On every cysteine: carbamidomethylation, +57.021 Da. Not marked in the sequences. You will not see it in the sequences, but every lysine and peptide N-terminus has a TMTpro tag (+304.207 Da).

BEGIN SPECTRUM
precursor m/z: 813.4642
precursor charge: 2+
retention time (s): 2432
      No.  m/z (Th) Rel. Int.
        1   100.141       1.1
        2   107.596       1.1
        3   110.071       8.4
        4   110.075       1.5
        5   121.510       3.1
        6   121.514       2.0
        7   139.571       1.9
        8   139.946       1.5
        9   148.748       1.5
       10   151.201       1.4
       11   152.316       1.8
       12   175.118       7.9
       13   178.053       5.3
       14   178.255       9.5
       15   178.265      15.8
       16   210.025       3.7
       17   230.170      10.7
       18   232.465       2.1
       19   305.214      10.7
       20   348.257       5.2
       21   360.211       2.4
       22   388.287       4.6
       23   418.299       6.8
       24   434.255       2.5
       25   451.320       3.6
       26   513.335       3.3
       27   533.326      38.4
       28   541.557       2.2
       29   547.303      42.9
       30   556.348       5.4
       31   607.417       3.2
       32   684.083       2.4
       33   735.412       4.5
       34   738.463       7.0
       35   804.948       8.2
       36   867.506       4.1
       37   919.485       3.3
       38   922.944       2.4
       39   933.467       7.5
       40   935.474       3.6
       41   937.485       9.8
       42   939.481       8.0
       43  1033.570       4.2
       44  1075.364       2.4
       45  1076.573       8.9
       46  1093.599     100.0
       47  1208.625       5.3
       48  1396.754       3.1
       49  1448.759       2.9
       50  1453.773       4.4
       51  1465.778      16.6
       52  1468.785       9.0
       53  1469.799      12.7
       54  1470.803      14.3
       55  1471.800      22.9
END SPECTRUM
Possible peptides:
#1 LDPEEMKR	firm, 98%
PTMs: only the fixed ones | Molecular formula: C58[13C]14H122N14[15N]4O21S | Theoretical neutral mass: 1624.9104 Da | Intensity explained: 52% | Bonds covered: 6 of 7 | Protein: Mitochondrial import receptor subunit TOM5 homolog (Tomm5, B1AXP6) | Residues: 11-18 | Protein's organism: Mus musculus | Residues the ladder does not order: P3-E4
Fragment annotation: 1093.599 is y6, 547.303 is y6++, 533.326 is b2, 305.214 is tag ion, 1076.573 is y6-NH3, 804.948 is precursor-NH3++, 175.118 is y1, 738.463 is y3, 418.299 is b1, 1208.625 is y7, 867.506 is y4, 919.485 is int(PEEMK), 607.417 is y2, 434.255 is y4++

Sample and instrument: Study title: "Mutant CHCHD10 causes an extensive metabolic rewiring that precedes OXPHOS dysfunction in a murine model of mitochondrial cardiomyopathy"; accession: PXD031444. Origin (species): Mus musculus. Sample details: material: heart. Proteolysis was carried out with trypsin. MS2 spectra: HCD, acquired on Orbitrap Fusion Lumos.